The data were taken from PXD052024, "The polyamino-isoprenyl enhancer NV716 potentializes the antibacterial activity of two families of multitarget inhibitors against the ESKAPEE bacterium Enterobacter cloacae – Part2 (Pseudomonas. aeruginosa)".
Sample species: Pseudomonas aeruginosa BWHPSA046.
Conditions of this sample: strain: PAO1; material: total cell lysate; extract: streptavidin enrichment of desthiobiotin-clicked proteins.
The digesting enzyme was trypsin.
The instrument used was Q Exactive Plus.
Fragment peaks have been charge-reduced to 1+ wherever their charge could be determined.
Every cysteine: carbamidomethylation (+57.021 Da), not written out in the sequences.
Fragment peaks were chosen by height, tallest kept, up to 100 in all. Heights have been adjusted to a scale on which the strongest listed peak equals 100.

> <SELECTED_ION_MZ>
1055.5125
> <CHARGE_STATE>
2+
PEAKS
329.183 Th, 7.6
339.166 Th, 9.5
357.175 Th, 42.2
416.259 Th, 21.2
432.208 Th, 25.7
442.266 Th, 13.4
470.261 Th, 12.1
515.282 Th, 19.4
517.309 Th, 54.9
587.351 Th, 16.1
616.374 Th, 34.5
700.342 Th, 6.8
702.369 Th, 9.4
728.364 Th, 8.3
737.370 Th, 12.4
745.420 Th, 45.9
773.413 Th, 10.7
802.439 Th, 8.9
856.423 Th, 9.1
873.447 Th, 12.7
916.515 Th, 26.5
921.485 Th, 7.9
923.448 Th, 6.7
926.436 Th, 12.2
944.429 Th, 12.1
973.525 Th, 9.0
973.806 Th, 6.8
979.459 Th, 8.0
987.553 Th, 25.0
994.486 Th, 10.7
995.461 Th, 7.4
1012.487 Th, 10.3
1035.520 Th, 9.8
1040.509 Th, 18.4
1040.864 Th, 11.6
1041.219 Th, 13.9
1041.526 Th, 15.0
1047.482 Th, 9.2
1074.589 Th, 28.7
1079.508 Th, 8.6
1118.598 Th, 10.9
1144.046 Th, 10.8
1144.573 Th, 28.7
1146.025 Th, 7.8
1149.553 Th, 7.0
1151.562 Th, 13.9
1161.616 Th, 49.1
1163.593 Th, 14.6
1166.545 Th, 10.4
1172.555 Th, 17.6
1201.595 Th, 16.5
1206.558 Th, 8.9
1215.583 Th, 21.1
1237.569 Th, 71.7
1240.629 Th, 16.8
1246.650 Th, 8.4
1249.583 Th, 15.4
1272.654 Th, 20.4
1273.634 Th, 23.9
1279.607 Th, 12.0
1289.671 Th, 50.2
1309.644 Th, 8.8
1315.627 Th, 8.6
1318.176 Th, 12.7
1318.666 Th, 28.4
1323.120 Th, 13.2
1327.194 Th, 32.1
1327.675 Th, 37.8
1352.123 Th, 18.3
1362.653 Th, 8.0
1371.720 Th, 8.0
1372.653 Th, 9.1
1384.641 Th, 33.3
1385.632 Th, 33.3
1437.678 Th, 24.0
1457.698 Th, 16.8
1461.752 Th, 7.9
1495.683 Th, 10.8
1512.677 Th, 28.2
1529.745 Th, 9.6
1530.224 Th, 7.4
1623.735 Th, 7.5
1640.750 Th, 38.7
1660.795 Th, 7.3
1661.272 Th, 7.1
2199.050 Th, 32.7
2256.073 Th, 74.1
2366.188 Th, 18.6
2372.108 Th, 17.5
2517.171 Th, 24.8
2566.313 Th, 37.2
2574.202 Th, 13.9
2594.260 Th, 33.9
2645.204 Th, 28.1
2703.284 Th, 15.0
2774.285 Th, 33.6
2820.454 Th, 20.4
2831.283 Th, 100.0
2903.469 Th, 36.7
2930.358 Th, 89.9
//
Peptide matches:
* IENIQQFSDDFADAEVIR - 99%
Molecular formula: C92H140N24O33
Monoisotopic mass: 2109.0015 Da
Intensity explained: 17%
Precursor neutral mass: 2109.010 Da
Identified fragments: a3 = 329.183, b3-H2O = 339.166, b3 = 357.175, a4 = 442.266, b4 = 470.261, y5 = 587.351, y6 = 702.369, y7 = 773.413, b7-NH3 = 856.423, b7 = 873.447, y9 = 1035.520, y11 = 1237.569, y12 = 1384.641, y13-NH3 = 1495.683, y13 = 1512.677, y14-NH3 = 1623.735, y14 = 1640.750